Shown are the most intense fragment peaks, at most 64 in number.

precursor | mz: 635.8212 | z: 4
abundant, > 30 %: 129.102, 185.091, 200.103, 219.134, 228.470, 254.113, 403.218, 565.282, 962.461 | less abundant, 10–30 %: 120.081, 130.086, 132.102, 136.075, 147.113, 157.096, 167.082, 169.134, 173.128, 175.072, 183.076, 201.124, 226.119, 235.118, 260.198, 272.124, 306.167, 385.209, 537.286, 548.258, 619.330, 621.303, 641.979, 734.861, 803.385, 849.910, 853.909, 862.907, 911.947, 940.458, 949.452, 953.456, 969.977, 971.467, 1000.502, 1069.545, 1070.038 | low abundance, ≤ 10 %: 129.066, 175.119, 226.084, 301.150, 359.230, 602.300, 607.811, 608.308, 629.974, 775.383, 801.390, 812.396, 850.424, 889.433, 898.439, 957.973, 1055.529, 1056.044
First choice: AQTQSPHLHPHPHPSTSTPVPSSI (prob. 90%)
Modifications: none
Elemental formula: C111H170N34O35
Monoisotopic mass: 2539.2568 Da
Error: -0.4 ppm
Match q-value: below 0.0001
Source protein: Homeobox protein Hox-A4 (HOXA4, Q00056)
What each peak is: y1 = 132.10, y2 = 219.13, y3 = 306.17, y4 = 403.22, b2 = 200.10, b3 = 301.15, b9 = 1000.50, b13^2+ = 734.86, b18^2+ = 971.47, y2-H2O = 201.12, y4-H2O = 385.21, b2-NH3 = 183.08, b17-H2O^2+ = 911.95, b18-H2O^2+ = 962.46, int(PSS-H2O) = 254.11, int(PSS) = 272.12

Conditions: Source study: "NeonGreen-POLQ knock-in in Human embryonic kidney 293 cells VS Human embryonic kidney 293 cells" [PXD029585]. The sample was obtained from Homo sapiens. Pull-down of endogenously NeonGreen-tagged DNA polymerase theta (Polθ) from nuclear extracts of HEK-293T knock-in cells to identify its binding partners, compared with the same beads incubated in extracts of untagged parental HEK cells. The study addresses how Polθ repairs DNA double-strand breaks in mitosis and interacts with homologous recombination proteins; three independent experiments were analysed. The sample: strain: HEK-293T; material: nuclear extract; extract: mNeonGreen-Trap immunoprecipitation. Protein digestion was performed with trypsin. Tandem mass spectra were obtained on Orbitrap Exploris 480 by means of HCD fragmentation.